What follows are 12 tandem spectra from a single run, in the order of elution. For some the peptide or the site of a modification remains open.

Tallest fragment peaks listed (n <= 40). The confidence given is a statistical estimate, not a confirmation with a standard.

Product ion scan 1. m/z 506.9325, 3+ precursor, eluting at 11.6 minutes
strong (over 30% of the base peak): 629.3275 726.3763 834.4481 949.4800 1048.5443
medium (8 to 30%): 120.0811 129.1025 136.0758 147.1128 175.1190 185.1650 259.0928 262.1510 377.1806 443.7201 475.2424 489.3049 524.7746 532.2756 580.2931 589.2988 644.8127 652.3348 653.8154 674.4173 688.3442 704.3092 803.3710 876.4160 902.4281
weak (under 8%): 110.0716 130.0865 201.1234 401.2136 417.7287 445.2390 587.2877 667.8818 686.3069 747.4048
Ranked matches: {"IVEEVDC[Carbamidomethyl]GKGSVVK": "confident"}
Share of listed intensity explained: 57%; Order not fixed by the main ion series: I1-V2, G8-K9, G10-V13
Annotation: 147.1128 (y1), 489.3049 (y5), 674.4173 (y7), 834.4481 (y8), 417.7287 (y8++), 949.4800 (y9), 475.2424 (y9++), 1048.5443 (y10), 524.7746 (y10++), 589.2988 (y11++), 653.8154 (y12++), 129.1025 (y1-H2O), 130.0865 (y1-NH3), 580.2931 (y11-H2O++), 644.8127 (y12-H2O++), 185.1650 (a2), 259.0928 (int(EE))

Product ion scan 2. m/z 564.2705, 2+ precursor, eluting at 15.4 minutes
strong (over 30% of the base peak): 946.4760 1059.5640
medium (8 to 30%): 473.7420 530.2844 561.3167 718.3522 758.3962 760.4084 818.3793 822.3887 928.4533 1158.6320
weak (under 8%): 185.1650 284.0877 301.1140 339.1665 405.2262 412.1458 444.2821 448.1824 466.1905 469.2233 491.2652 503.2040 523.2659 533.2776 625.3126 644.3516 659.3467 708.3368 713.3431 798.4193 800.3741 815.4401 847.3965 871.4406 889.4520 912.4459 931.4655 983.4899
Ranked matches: {"QLNM[Oxidation]GVFM[Oxidation]R": "probable"}
Share of listed intensity explained: 10%; Order not fixed by the main ion series: Q1-M4, G5-V6, F7-R9
Annotation: 469.2233 (y3), 625.3126 (y5), 405.2262 (y3-CH4SO), 561.3167 (y5-CH4SO), 822.3887 (y7-CH4SO), 339.1665 (b3-NH3)
Another precursor seems to contribute: EGDQVVIGEC[Carbamidomethyl]RPLSK/3 at m/z 562.95, with 444.2821 (y4), 760.4084 (y6), 889.4520 (y7), 946.4760 (y8), 1059.5640 (y9), 1158.6320 (y10)

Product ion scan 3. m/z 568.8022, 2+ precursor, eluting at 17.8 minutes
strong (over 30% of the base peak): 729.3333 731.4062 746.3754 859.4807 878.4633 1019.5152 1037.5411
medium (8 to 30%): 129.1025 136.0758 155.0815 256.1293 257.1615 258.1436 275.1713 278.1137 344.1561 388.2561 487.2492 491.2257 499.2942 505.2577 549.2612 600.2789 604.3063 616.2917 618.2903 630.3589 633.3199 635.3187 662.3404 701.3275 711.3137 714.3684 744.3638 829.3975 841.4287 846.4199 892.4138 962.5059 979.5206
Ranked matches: {"YNLLQEQTK": "likely", "YNLLQETQK": "unlikely"}
Annotation, taking the likeliest candidate: 505.2577 (y4), 633.3199 (y5), 859.4807 (y7), 278.1137 (b2), 129.1025 (y1-H2O), 616.2917 (y5-NH3), 487.2492 (b4-NH3), 744.3638 (b6-NH3), 136.0758 (Imm-Y)

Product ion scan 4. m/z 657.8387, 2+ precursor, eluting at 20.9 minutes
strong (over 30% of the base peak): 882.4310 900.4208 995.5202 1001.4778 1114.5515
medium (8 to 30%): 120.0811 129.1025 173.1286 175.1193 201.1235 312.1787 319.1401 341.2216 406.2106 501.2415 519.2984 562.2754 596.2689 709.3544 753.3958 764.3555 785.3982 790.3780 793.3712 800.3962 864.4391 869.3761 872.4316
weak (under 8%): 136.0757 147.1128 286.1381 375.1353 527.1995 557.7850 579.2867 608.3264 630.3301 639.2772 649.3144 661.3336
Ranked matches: {"SILTDEHLC[Carbamidomethyl]VK": "confident"}
Share of listed intensity explained: 56%; Order not fixed by the main ion series: S1-I2, E6-H7, C9-V10
Annotation: 147.1128 (y1), 406.2106 (y3), 519.2984 (y4), 785.3982 (y6), 900.4208 (y7), 1001.4778 (y8), 501.2415 (y8++), 1114.5515 (y9), 557.7850 (y9++), 201.1235 (b2), 129.1025 (y1-H2O), 882.4310 (y7-H2O), 173.1286 (a2), 649.3144 (prec-NH3++)

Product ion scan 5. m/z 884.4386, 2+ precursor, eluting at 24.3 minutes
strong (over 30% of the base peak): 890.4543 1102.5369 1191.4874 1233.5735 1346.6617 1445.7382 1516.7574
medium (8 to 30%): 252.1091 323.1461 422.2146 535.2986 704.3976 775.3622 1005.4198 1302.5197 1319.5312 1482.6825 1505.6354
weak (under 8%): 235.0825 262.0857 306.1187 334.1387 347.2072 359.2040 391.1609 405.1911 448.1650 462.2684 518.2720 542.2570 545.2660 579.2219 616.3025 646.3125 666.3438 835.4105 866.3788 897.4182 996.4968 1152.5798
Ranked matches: {"NHAVIMPDADIESTVR": "confident"}
Share of listed intensity explained: 73%; Order not fixed by the main ion series: N1-H2, P7-D8, A9-D10, I11-E12, S13-R16
Annotation: 462.2684 (y4), 704.3976 (y6), 890.4543 (y8), 1102.5369 (y10), 1233.5735 (y11), 1346.6617 (y12), 1445.7382 (y13), 1516.7574 (y14), 252.1091 (b2), 323.1461 (b3), 422.2146 (b4), 535.2986 (b5), 666.3438 (b6), 235.0825 (b2-NH3), 306.1187 (b3-NH3), 405.1911 (b4-NH3), 518.2720 (b5-NH3)

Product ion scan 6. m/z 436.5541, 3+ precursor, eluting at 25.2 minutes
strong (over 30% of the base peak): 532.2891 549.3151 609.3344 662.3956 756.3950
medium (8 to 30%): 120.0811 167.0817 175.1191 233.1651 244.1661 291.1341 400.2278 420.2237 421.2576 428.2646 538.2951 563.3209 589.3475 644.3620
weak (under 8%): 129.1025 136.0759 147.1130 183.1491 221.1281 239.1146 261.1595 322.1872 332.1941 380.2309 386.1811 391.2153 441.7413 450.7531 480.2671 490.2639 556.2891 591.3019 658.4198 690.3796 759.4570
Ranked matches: {"EMFTHVFATPK": "confident"}
Share of listed intensity explained: 21%; Order not fixed by the main ion series: E1-F3, F7-T9
Annotation: 147.1130 (y1), 244.1661 (y2), 563.3209 (y5), 662.3956 (y6), 400.2278 (y7++), 450.7531 (y8++), 129.1025 (y1-H2O), 441.7413 (y8-H2O++), 386.1811 (int(FTH)), 120.0811 (Imm-F)

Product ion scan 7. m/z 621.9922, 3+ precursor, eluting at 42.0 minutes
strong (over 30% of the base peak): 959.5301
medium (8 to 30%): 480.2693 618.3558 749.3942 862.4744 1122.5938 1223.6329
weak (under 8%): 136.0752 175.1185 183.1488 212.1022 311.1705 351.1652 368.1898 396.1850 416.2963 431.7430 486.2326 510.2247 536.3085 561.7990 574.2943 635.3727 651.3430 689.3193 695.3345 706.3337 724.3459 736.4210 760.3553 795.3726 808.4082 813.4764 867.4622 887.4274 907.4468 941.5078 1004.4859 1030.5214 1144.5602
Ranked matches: {"EGGLGNLTYPLMSDLKR": "confident"}
Share of listed intensity explained: 74%; Order not fixed by the main ion series: E1-L7, S13-D14, L15-K16
Annotation: 175.1185 (y1), 416.2963 (y3), 618.3558 (y5), 749.3942 (y6), 862.4744 (y7), 431.7430 (y7++), 959.5301 (y8), 480.2693 (y8++), 1122.5938 (y9), 561.7990 (y9++), 1223.6329 (y10), 396.1850 (b5-H2O), 510.2247 (b6-H2O), 887.4274 (b9-H2O), 136.0752 (Imm-Y)

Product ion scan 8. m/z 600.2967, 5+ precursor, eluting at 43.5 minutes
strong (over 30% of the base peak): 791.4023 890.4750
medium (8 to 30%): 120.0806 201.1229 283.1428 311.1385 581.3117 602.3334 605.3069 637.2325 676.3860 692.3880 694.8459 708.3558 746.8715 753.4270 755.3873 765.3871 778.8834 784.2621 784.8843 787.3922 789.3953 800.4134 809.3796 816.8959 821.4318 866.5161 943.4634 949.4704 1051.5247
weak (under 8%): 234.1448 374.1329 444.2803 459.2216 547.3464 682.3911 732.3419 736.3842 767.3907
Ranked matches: {"KDM[Oxidation]MDM[Oxidation]LEFAGLHGVKPMIETFPLSK": "unlikely", "KDM[Oxidation]MDMLEFAGLHGVKPM[Oxidation]IETFPLSK": "unlikely", "KDMM[Oxidation]DM[Oxidation]LEFAGLHGVKPMIETFPLSK": "unlikely", "KDMM[Oxidation]DMLEFAGLHGVKPM[Oxidation]IETFPLSK": "unlikely"}
Annotation, taking the likeliest candidate: 234.1448 (y2), 444.2803 (y4), 692.3880 (y6), 821.4318 (y7), 637.2325 (b5), 784.2621 (b6), 374.1329 (b3-NH3), 120.0806 (Imm-F)

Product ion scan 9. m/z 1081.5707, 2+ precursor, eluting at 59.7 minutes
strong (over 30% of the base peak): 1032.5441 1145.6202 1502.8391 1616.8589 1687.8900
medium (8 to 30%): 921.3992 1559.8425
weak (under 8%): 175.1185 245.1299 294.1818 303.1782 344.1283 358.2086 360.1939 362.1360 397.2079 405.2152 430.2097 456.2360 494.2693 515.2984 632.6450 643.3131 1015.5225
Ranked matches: {"ETMIAGGPFILPLAQEYGVR": "probable"}
Share of listed intensity explained: 92%; Order not fixed by the main ion series: E1-M3, P8-I10, P12-E16, Y17-V19
Annotation: 175.1185 (y1), 494.2693 (y4), 1032.5441 (y9), 1145.6202 (y10), 1502.8391 (y13), 1559.8425 (y14), 1616.8589 (y15), 1687.8900 (y16), 362.1360 (b3), 1015.5225 (y9-NH3), 344.1283 (b3-H2O), 245.1299 (int(MI)), 358.2086 (int(PFI))

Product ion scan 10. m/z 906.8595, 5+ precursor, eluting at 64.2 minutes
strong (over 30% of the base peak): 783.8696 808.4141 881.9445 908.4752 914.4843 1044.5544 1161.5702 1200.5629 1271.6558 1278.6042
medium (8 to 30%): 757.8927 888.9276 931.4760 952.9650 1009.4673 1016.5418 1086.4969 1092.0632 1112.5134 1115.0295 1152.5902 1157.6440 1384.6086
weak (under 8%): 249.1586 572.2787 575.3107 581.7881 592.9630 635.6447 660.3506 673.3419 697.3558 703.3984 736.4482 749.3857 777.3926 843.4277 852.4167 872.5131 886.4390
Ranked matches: {"IYC[Carbamidomethyl]EETGDNKWAALLDHLVGNVGIVFTNQDLNQVKDEIAK": "probable"}
Share of listed intensity explained: 47%; Order not fixed by the main ion series: I1-V19, G20-N21, N28-D30, N32-V34, D36-K40
Annotation: 575.3107 (y5), 703.3984 (y6), 1044.5544 (y9), 1157.6440 (y10), 757.8927 (y13++), 808.4141 (y14++), 881.9445 (y15++), 931.4760 (y16++), 1016.5418 (y18++), 1115.0295 (b19++), 1200.5629 (b21++), 1278.6042 (b23++), 749.3857 (y13-NH3++), 249.1586 (a2)

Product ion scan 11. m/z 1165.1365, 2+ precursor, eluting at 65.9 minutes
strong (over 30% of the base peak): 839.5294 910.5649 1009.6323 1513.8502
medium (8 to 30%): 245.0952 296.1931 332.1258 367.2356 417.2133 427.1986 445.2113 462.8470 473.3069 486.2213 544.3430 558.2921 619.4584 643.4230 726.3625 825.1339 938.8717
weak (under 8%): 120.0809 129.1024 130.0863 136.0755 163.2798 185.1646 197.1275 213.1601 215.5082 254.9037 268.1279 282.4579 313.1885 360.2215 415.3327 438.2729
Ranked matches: {"VC[Carbamidomethyl]PM[Oxidation]SLLFDAAVVAPVVAIAAAK": "probable"}
Share of listed intensity explained: 56%; Order not fixed by the main ion series: V1-V12, P15-V17, A20-K23
Annotation: 360.2215 (y4), 473.3069 (y5), 544.3430 (y6), 839.5294 (y9), 910.5649 (y10), 1009.6323 (y11), 129.1024 (y1-H2O), 130.0863 (y1-NH3), 197.1275 (int(PV)), 245.0952 (int(PM[Oxidation])), 296.1931 (int(PVV)), 332.1258 (int(PM[Oxidation]S)), 445.2113 (int(PM[Oxidation]SL)), 558.2921 (int(PM[Oxidation]SLL)), 120.0809 (Imm-F)

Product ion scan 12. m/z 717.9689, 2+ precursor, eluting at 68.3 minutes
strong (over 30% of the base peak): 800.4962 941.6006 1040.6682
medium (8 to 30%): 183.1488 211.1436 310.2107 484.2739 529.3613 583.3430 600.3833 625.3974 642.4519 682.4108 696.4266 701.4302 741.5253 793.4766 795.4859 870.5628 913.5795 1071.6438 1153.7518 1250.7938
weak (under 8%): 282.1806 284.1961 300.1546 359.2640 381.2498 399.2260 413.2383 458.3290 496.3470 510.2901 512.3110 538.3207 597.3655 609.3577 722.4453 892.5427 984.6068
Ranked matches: {"LAPLVAEVLAVLVK": "confident"}
Share of listed intensity explained: 61%; Order not fixed by the main ion series: L1-A2, L9-A10, L12-K14
Annotation: 359.2640 (y3), 458.3290 (y4), 642.4519 (y6), 741.5253 (y7), 870.5628 (y8), 941.6006 (y9), 1040.6682 (y10), 1153.7518 (y11), 1250.7938 (y12), 282.1806 (b3), 793.4766 (b8), 183.1488 (int(PL-CO)), 211.1436 (int(PL)), 284.1961 (int(LVA)), 300.1546 (int(VAE)), 310.2107 (int(PLV)), 381.2498 (int(APLV)), 413.2383 (int(LVAE)), 510.2901 (int(PLVAE)), 609.3577 (int(PLVAEV))

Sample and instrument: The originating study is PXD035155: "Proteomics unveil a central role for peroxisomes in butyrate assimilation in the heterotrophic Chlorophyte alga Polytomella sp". This one is from Polytomella sp. SAG 198.80. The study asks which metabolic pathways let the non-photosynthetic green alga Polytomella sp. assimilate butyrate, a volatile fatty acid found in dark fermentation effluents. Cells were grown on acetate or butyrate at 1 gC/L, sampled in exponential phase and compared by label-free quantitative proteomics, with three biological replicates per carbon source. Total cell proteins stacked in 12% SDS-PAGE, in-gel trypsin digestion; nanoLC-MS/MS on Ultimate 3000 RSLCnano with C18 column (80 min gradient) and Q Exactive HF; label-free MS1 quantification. Sample details: strain: SAG 198.80; material: cells; medium: HBP medium with butyrate (1 gC/L); time: exponential growth phase. Proteolysis was carried out with trypsin. The experiment used Q Exactive HF as its mass spectrometer.